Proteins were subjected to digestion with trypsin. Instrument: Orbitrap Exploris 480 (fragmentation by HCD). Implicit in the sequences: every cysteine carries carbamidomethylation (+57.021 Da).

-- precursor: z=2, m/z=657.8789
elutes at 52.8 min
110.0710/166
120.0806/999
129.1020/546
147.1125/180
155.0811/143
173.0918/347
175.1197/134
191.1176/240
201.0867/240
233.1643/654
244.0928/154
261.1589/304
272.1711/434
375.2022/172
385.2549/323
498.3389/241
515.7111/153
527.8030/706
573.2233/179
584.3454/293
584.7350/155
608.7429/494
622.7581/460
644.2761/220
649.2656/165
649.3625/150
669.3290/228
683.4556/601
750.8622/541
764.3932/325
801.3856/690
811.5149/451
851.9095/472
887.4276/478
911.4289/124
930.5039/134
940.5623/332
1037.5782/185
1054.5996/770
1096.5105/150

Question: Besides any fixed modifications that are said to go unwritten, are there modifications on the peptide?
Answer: No, none to report.

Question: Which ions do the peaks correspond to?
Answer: {"F immonium": 120.0806, "y1": 175.1197, "a2": 233.1643, "int(NE)": 244.0928, "b2": 261.1589, "y2": 272.1711, "b3": 375.2022, "y3": 385.2549, "y4": 498.3389, "y9^2": 527.8030, "y10^2": 584.3454, "p-17^2": 649.3625, "y6": 683.4556, "y7": 811.5149, "b8": 930.5039, "y8": 940.5623, "y9-17": 1037.5782, "y9": 1054.5996}

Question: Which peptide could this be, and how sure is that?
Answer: FLNEQGKILPR (0.99)

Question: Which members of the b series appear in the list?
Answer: b2, b3 and b8.

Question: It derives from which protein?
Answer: Small ribosomal subunit protein bS18 (rpsR, Q8A5S6, Bacteroides thetaiotaomicron), residues 46 to 56 (shared; other genes: 3).

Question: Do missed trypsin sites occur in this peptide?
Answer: No cut occurred after K7, so the count is 1.

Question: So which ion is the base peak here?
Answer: The peak at m/z 120.0806 is assigned to F immonium, which represents the immonium ion of phenylalanine.